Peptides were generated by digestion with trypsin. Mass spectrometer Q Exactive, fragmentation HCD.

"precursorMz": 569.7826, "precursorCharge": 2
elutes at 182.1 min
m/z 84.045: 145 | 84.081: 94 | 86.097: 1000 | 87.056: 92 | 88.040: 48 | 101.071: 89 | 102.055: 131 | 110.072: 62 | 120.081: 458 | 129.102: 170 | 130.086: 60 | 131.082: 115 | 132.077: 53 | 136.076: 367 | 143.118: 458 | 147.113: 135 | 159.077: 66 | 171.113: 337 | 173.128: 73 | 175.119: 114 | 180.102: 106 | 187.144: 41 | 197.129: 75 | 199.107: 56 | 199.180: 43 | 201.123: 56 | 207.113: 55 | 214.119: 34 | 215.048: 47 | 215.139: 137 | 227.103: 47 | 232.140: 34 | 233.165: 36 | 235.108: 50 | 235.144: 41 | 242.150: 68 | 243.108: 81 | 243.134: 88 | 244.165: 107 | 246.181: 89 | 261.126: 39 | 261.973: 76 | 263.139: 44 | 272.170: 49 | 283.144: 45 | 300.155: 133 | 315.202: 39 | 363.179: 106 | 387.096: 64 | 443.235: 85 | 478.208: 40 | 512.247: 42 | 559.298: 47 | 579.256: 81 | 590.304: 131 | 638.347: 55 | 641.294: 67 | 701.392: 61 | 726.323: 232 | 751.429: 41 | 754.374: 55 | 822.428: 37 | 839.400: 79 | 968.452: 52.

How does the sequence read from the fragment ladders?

The precursor sits at m/z 569.7826 with charge 2+, so the neutral mass is 1137.551 Da.

Here is the y series, read from the C-terminus and starting from water plus a proton (19.018):
y1 175.119: +156.101 = R
y2 232.140: +57.021 = G
y3 363.179: +131.039 = M
y4 478.208: +115.029 = D
y5 579.256: +101.048 = T
y6 726.323: +147.067 = F
y7 839.400: +113.077 = L/I
y8 968.452: +129.052 = E
Intact peptide (MH+) less the final y ion: 170.11 = a gap that could be A + V, or G + L/I

Reading the b ions from the N-terminus, with a proton (1.007) as the start:
b2 171.113: +170.106 = a gap that could be A + V, or G + L/I
b3 300.155: +129.042 = E

These singly charged ions give only part of the sequence: [170.106]ELFTDMGR. Any L could be I.

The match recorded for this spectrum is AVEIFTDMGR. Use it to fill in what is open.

170.106: AV, 170.106 by calculation
Calculated mass 1137.549 Da; observed 1137.551 Da.

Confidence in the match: secure, 99%
Assigned peaks: 84.05: Imm-E-H2O; 86.10: Imm-L/I; 88.04: Imm-D; 102.06: Imm-E; 120.08: Imm-F; 143.12: a2; 171.11: b2; 175.12: y1; 215.14: int(EI-CO); 232.14: y2; 243.13: int(EI); 300.16: b3; 363.18: y3; 478.21: y4; 579.26: y5; 726.32: y6; 839.40: y7; 968.45: y8